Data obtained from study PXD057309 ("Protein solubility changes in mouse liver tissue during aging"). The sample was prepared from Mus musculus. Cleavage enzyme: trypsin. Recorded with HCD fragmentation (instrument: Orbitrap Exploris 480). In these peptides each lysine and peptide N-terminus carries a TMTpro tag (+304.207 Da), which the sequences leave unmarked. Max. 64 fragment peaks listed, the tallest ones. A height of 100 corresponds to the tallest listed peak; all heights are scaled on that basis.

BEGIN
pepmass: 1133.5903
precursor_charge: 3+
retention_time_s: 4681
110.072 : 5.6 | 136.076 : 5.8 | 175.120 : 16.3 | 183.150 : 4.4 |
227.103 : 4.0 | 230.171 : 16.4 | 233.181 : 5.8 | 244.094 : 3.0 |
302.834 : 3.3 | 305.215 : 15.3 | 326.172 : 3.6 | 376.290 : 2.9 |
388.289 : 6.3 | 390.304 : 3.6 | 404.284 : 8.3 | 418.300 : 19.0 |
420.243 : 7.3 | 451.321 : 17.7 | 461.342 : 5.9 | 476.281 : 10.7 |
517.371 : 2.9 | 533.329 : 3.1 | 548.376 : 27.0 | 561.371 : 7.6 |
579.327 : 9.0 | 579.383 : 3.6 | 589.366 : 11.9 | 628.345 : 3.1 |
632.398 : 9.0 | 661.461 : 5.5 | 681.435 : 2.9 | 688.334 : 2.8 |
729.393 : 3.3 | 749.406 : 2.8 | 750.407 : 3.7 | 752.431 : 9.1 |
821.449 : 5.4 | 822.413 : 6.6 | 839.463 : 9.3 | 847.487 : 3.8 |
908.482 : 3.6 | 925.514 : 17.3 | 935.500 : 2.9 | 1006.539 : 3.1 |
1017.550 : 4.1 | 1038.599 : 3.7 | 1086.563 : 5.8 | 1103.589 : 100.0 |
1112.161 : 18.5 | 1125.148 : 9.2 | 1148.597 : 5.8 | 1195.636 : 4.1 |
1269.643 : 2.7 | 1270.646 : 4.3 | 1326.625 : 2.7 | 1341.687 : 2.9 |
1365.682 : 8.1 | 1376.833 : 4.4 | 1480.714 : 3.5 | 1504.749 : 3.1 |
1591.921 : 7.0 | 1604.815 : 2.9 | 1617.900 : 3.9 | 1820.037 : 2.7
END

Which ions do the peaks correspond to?
175.120,y1
579.327,y4
822.413,y6
935.500,y7
1006.539,y8
1103.589,y9
1365.682,y11
1480.714,y12
476.281,b2
589.366,b3
752.431,b4
839.463,b5
1195.636,b8
1017.550,b13^2+
1148.597,b15^2+
1086.563,y9-NH3
821.449,b5-H2O
561.371,a3
244.094,internal NE
688.334,internal PAINEY
136.076,imm(Y)
305.215,tag ion

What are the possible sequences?
GNIYSLNEGYAKDFDPAINEYLQR 0.99

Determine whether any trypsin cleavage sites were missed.
1 missed: after K12.

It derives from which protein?
Fructose-1,6-bisphosphatase 1 (Fbp1, Q9QXD6), residues 207 to 230 (other genes whose proteins hold it: 1).

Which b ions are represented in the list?
b2, b3, b4, b5, b8, b13 and b15.

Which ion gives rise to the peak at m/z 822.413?
That's y6 at m/z 822.413, in other words the last 6 residues (NEYLQR), charge 1+.